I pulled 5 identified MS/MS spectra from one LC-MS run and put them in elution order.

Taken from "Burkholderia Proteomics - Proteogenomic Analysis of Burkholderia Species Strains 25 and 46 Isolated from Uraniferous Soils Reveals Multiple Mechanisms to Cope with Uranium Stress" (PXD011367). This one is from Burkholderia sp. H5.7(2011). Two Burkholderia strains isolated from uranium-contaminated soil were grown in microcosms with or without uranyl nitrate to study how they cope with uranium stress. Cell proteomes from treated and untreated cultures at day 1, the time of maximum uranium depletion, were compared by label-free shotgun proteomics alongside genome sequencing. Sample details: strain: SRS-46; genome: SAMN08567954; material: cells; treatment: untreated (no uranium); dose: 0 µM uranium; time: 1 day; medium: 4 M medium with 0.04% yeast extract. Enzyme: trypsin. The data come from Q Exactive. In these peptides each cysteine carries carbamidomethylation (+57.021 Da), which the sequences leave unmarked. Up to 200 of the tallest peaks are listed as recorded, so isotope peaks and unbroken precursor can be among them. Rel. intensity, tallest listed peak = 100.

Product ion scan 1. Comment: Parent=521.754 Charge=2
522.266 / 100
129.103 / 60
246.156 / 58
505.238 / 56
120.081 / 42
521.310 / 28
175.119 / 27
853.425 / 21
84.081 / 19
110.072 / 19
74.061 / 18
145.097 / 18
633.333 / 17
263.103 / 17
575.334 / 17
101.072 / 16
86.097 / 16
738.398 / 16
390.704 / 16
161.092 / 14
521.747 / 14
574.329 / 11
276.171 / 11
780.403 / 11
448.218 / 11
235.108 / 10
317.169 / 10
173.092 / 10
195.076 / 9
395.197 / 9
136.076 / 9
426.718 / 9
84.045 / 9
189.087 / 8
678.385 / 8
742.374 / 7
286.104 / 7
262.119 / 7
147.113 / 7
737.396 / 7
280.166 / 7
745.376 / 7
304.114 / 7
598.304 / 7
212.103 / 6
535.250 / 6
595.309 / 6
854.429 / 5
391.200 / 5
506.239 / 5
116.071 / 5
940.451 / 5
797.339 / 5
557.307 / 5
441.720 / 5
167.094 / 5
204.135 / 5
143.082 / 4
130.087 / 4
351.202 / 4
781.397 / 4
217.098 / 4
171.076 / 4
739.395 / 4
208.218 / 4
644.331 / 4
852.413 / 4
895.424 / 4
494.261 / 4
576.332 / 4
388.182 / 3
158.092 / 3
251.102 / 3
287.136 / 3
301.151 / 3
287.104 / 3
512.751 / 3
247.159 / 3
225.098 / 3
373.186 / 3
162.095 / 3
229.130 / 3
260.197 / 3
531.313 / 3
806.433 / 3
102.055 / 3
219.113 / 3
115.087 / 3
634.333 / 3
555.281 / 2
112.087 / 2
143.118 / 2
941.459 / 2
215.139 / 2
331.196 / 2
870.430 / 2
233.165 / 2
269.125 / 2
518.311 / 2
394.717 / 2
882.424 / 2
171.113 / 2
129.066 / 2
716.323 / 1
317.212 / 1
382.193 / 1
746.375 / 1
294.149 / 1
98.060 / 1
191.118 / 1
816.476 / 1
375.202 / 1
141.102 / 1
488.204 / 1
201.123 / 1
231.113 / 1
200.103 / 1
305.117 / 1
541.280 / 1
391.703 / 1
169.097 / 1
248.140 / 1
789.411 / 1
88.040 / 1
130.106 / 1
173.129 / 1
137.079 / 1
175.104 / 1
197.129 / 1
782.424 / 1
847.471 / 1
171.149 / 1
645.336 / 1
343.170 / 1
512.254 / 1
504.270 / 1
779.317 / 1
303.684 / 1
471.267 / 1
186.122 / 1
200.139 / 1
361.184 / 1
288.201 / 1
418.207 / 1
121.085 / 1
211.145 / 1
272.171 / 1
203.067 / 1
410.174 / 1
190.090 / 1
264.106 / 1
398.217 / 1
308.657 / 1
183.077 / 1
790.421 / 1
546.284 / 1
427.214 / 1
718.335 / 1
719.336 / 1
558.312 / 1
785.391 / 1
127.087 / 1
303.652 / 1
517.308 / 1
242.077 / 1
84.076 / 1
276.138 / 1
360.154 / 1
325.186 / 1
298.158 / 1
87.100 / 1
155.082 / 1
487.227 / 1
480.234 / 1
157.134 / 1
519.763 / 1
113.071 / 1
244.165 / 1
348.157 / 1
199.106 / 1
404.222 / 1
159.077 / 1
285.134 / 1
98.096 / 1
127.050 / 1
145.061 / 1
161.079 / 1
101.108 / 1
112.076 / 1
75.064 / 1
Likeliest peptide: FDFKGSDAR 99%
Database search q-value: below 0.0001; Residues whose order the peaks leave open: none
Peak annotations: 84.081 [K-NH3 immonium] | 88.040 [D immonium] | 101.108 [K immonium] | 112.087 [R-NH3 immonium] | 120.081 [F immonium] | 121.085 [F immonium isotope] | 158.092 [y1-NH3] | 175.119 [y1] | 229.130 [y2-NH3] | 235.108 [a2] | 246.156 [y2] | 247.159 [y2 isotope] | 263.103 [b2] | 264.106 [b2 isotope] | 308.657 [y6-NH3 2+] | 317.169 [y6 2+] | 343.170 [y3-H2O] | 361.184 [y3] | 382.193 [y7-NH3 2+] | 388.182 [internal KGSD] | 390.704 [y7 2+] | 391.200 [internal DFK] | 410.174 [b3] | 448.218 [y4] | 487.227 [y5-H2O] | 505.238 [y5] | 506.239 [y5 isotope] | 512.751 [precursor-H2O 2+] | 633.333 [y6] | 634.333 [y6 isotope] | 780.403 [y7] | 895.424 [y8]
Probably co-isolated: TSDYGTQLR (2+), giving 189.087 [b2] | 288.201 [y2] | 304.114 [b3] | 517.308 [y4] | 574.329 [y5] | 737.396 [y6]

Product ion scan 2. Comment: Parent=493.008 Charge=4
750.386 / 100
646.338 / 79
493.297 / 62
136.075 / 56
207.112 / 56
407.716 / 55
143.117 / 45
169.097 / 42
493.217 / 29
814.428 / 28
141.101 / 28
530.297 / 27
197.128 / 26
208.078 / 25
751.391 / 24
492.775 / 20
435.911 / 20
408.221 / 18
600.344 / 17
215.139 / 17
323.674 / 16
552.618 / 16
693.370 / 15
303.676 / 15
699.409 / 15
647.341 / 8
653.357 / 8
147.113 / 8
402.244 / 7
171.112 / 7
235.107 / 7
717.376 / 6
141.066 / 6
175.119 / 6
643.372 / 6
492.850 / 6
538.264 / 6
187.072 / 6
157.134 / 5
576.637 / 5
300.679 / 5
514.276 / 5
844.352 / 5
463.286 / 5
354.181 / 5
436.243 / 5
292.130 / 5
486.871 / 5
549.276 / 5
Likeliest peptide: VQNFVRQDAPPAPCLTR 90%
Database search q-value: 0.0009; Residues whose order the peaks leave open: V1-P10, C14-T16
Peak annotations: 175.119 [y1] | 323.674 [y5 2+] | 407.716 [y7 2+] | 408.221 [y7 2+ isotope] | 549.276 [y4] | 646.338 [y5] | 647.341 [y5 isotope] | 717.376 [y6] | 814.428 [y7]

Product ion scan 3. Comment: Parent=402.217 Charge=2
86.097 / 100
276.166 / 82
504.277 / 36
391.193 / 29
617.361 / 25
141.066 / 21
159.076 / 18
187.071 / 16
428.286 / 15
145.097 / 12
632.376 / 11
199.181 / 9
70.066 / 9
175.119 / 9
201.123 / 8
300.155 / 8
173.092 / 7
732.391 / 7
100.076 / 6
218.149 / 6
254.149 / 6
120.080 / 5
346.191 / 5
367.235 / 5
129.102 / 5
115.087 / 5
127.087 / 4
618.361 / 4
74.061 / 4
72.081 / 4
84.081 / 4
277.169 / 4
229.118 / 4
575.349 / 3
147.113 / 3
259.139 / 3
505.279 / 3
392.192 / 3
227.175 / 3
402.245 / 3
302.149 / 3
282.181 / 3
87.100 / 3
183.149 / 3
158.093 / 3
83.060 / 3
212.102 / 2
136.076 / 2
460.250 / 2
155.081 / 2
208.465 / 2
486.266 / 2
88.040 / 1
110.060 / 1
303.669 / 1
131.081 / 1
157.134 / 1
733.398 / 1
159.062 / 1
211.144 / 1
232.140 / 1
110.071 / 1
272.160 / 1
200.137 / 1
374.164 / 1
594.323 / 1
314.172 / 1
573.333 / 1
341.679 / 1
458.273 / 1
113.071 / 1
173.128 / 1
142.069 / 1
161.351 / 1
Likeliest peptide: ADLLDTR 99%
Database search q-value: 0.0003; Residues whose order the peaks leave open: none
Peak annotations: 74.061 [T immonium] | 86.097 [L/I immonium] | 87.100 [L/I immonium isotope] | 88.040 [D immonium] | 158.093 [y1-NH3] | 159.076 [a2] | 175.119 [y1] | 187.071 [b2] | 199.181 [internal LL-CO] | 201.123 [internal DL-CO] | 227.175 [internal LL] | 229.118 [internal DL] | 259.139 [y2-NH3] | 272.160 [a3] | 276.166 [y2] | 277.169 [y2 isotope] | 300.155 [b3] | 374.164 [y3-NH3] | 391.193 [y3] | 392.192 [y3 isotope] | 486.266 [y4-H2O] | 504.277 [y4] | 505.279 [y4 isotope] | 617.361 [y5] | 618.361 [y5 isotope] | 732.391 [y6] | 733.398 [y6 isotope]

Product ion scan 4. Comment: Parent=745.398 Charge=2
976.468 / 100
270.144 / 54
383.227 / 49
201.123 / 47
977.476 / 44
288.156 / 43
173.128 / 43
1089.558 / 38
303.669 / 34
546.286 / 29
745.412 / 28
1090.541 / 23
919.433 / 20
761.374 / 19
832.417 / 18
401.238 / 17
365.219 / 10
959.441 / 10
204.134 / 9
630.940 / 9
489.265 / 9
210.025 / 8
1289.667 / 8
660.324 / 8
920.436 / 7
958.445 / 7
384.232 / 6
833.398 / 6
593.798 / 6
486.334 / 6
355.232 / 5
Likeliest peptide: SLSLLGSATNGPSTGK 99%
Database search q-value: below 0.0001; Residues whose order the peaks leave open: S1-L2, G6-S7, P12-T14, G15-K16
Peak annotations: 173.128 [a2] | 201.123 [b2] | 204.134 [y2] | 270.144 [b3-H2O] | 288.156 [b3] | 383.227 [b4-H2O] | 384.232 [b4-H2O isotope] | 401.238 [b4] | 489.265 [y5] | 546.286 [y6] | 660.324 [y7] | 761.374 [y8] | 832.417 [y9] | 958.445 [y11-H2O] | 959.441 [y11-NH3] | 976.468 [y11] | 977.476 [y11 isotope] | 1089.558 [y12] | 1289.667 [y14]

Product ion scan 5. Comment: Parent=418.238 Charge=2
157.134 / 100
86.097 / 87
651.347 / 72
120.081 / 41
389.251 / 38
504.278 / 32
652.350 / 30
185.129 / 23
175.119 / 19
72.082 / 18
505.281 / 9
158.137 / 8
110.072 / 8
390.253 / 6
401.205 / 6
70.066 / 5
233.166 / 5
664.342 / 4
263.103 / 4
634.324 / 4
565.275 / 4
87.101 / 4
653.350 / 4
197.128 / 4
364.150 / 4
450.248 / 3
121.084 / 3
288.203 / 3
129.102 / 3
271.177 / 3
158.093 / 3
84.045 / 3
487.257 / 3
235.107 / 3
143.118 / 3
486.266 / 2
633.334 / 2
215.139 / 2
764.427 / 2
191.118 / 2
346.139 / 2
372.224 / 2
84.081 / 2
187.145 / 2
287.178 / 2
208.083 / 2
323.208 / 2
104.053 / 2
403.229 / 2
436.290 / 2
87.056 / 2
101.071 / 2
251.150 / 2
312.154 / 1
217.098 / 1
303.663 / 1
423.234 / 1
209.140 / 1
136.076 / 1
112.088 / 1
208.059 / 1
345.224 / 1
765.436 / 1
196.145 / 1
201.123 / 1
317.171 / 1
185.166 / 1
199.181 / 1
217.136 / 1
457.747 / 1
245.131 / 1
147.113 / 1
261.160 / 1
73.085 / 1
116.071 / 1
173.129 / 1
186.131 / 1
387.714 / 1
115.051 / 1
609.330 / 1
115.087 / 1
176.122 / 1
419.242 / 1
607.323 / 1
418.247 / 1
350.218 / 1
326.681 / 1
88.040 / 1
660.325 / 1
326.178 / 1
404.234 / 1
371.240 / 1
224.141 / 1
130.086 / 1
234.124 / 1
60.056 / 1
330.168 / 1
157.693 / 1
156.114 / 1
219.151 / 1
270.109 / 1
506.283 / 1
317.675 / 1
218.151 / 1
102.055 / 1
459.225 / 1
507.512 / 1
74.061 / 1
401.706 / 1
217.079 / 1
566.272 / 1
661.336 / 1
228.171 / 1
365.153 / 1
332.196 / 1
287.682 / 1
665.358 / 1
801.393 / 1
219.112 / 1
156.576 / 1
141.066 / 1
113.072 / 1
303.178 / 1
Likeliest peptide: ALFDTLR 99%
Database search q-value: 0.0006; Residues whose order the peaks leave open: none
Peak annotations: 74.061 [T immonium] | 86.097 [L/I immonium] | 87.101 [L/I immonium isotope] | 88.040 [D immonium] | 112.088 [R-NH3 immonium] | 120.081 [F immonium] | 121.084 [F immonium isotope] | 157.134 [a2] | 158.093 [y1-NH3] | 158.137 [a2 isotope] | 175.119 [y1] | 176.122 [y1 isotope] | 185.129 [b2] | 186.131 [b2 isotope] | 187.145 [internal TL-CO] | 197.128 [internal TL-H2O] | 215.139 [internal TL] | 233.166 [internal LF-CO] | 235.107 [internal FD-CO] | 261.160 [internal LF] | 263.103 [internal FD] | 271.177 [y2-NH3] | 288.203 [y2] | 312.154 [internal DTL-H2O] | 317.171 [y5-H2O 2+] | 317.675 [y5-H2O 2+ isotope] | 326.178 [y5 2+] | 330.168 [internal DTL] | 332.196 [b3] | 346.139 [internal FDT-H2O] | 364.150 [internal FDT] | 365.153 [internal FDT isotope] | 371.240 [y3-H2O] | 372.224 [y3-NH3] | 389.251 [y3] | 390.253 [y3 isotope] | 486.266 [y4-H2O] | 504.278 [y4] | 505.281 [y4 isotope] | 506.283 [y4 2nd isotope] | 633.334 [y5-H2O] | 634.324 [y5-NH3] | 651.347 [y5] | 652.350 [y5 isotope] | 653.350 [y5 2nd isotope] | 764.427 [y6] | 765.436 [y6 isotope]